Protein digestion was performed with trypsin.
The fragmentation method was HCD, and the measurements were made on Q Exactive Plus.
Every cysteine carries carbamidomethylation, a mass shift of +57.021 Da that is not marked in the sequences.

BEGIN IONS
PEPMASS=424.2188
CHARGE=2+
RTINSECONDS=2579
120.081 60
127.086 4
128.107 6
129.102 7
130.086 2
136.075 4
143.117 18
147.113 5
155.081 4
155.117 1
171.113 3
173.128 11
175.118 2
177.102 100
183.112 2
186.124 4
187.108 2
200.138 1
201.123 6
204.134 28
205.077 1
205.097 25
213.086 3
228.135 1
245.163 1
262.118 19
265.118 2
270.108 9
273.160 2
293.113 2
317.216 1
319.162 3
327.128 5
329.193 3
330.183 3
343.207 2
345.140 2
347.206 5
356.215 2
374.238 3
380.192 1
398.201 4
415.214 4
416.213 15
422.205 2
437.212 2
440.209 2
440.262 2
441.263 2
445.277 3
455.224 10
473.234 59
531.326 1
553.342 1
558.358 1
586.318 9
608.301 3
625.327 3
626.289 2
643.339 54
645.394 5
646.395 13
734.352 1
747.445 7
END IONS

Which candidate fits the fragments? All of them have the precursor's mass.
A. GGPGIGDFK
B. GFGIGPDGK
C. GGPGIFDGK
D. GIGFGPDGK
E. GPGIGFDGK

B, namely GFGIGPDGK. Matched b and y ions stand at 1 for A, 9 for B, 3 for C, 7 for D and 4 for E.

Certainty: 99%
Fragment assignments: 120.081: imm F, 127.086: int. GP-CO, 129.102: y1-H2O, 130.086: y1-NH3, 143.117: int. GI-CO, 147.113: y1, 155.081: int. GP, 171.113: int. GI, 177.102: a2, 186.124: y2-H2O, 187.108: y2-NH3, 204.134: y2, 205.097: b2, 213.086: int. PD, 228.135: int. GIG, 262.118: b3, 270.108: int. GPD, 319.162: y3, 327.128: int. GPDG, 398.201: y4-H2O, 415.214: prec-H2O^2+, 416.213: y4, 455.224: y5-H2O, 473.234: y5, 586.318: y6, 625.327: y7-H2O, 626.289: b7-H2O, 643.339: y7